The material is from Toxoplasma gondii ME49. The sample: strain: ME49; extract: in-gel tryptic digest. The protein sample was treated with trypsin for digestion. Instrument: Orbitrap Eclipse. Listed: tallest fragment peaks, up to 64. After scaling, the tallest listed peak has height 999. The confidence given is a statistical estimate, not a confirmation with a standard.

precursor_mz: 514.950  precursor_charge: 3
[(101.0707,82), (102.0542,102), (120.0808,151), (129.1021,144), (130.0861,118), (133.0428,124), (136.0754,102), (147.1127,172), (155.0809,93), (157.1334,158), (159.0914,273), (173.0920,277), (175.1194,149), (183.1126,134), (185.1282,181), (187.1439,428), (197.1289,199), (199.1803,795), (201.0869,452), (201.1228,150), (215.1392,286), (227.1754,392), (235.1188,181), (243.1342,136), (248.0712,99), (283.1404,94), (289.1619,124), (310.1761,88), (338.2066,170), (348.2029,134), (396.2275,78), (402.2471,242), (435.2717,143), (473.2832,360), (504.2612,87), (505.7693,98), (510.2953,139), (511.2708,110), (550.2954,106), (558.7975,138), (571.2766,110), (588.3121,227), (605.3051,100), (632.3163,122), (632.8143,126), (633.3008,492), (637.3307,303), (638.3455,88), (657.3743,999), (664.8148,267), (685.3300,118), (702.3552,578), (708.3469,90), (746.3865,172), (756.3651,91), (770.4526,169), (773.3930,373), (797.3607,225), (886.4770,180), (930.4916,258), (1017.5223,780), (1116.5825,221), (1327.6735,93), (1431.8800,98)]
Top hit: LLAEVSC[+57.0215]IPHLYK, probability 0.99
Modifications: carbamidomethylation on C7
Elemental formula: C71H115N17O19S
Calculated monoisotopic mass: 1541.8276 Da
Explained intensity: 38%
Cleavages seen: 8 of 12
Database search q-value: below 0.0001
Organism: Toxoplasma gondii
Stretches of unproven order: A3-E4, P9-L11
Peak annotations: {"imm E": 102.0542, "y1-H2O": 129.1021, "y1-NH3": 130.0861, "imm C(cam)": 133.0428, "imm Y": 136.0754, "y1": 147.1127, "a2": 199.1803, "b2": 227.1754, "y2": 310.1761, "int(IPH)": 348.2029, "y9++": 558.7975, "y5": 657.3743, "y6": 770.4526, "b7": 773.3930, "b8": 886.4770, "y7": 930.4916, "y8": 1017.5223, "y9": 1116.5825}